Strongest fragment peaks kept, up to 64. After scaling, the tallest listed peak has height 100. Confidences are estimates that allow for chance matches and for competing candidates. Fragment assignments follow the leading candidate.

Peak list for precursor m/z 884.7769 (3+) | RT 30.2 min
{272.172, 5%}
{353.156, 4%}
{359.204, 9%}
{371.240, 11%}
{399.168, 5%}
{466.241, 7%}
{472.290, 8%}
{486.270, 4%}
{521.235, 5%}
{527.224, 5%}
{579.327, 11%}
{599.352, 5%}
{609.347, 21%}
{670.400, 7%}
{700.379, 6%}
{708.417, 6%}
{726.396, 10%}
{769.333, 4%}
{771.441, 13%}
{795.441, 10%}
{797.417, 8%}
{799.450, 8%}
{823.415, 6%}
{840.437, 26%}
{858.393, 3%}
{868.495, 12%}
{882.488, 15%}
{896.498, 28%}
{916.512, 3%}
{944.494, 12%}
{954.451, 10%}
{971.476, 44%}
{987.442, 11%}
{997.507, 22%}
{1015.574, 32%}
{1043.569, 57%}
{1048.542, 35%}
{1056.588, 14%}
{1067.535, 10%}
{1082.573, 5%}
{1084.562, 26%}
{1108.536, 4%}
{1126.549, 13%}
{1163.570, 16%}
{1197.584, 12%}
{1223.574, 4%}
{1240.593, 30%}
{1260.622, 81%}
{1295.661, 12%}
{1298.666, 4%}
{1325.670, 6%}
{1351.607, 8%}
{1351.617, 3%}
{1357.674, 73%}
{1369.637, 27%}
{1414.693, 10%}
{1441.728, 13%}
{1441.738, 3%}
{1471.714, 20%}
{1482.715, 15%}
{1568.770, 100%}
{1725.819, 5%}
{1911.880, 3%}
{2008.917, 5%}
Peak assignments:
272.172 y2
353.156 b3
371.240 y3
466.241 b4
486.270 y4
521.235 PGGPPD internal
579.327 b5
599.352 y5
726.396 b6
771.441 y7
823.415 b7-NH3
840.437 b7
954.451 b8-NH3
971.476 b8
1048.542 y9
1067.535 b9-NH3
1084.562 b9
1163.570 y10
1260.622 y11
1295.661 b12
1357.674 y12
1414.693 y13
1471.714 y14
1568.770 y15
Sequence: TNHLLFNMLPGGPPDYNTALDVPR
Confidence: 99%
Close rivals: none in contention
Modifications: none; Mass error: -2.9 ppm; Bonds covered: 18 of 23; From protein: Exostosin-2 (EXT2, Q93063); Species: Homo sapiens

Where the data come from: Sample from Homo sapiens. Quality control of a purified recombinant human EXT1-EXT2 heparan sulfate polymerase complex, secreted from FreeStyle 293-F cells, before cryo-EM structure determination. A single proteomic run of the purified protein was made to confirm its composition. Experimental condition: strain: FreeStyle 293-F; material: purified recombinant protein complex (EXT1-EXT2); genotype: co-expression of N-terminally truncated EXT1 and EXT2 (His-tagged, secreted); extract: in-gel trypsin digest. For digestion, trypsin was used. For these measurements the instrument was Q Exactive.